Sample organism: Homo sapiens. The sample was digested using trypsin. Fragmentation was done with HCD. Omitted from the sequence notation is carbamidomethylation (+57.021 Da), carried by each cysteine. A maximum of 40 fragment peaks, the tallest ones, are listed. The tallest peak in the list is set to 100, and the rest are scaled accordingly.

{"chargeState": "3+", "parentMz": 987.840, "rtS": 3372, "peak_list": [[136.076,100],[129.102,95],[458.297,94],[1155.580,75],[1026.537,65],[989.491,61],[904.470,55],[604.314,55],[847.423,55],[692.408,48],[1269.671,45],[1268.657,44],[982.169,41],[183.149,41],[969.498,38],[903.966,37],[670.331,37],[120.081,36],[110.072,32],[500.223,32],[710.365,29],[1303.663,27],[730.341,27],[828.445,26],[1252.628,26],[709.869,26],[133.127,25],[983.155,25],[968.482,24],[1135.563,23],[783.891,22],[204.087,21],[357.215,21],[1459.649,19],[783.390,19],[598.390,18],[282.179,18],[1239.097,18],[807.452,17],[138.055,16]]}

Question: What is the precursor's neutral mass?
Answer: Taking the proton mass 1.00728 off the m/z and then multiplying by 3 gives 2960.498 Da.

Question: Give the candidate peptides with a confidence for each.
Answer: KVEKIDDFKAEDFQIEGYNPHPTIK
Confidence: 0.99
Not ruled out: none close

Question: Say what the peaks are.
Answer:
458.297: y4
692.408: y6 +PH
969.498: y8 +YN
1026.537: y9 +G
1155.580: y10 +E
1268.657: y11 +I
1239.097: y21²⁺
357.215: b3 +KVE
598.390: b5 +KI
828.445: b7 +DD
1303.663: b11
709.869: b12²⁺ +D
783.390: b13²⁺ +F
847.423: b14²⁺ +Q
903.966: b15²⁺ +I
968.482: b16²⁺ +E
1135.563: b19²⁺ +GYN
1252.628: b21²⁺ +PH
129.102: y1-H2O
982.169: p-NH3³⁺
110.072: immonium H
120.081: immonium F
136.076: immonium Y
710.365: b12²⁺ iso1
783.891: b13²⁺ iso1
904.470: b15²⁺ iso1
1269.671: y11 iso1

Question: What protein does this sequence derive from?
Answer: Thymidylate synthase (TYMS, P04818), residues 284 to 308.

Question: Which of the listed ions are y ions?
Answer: y4, y6, y8, y9, y10, y11 and y21.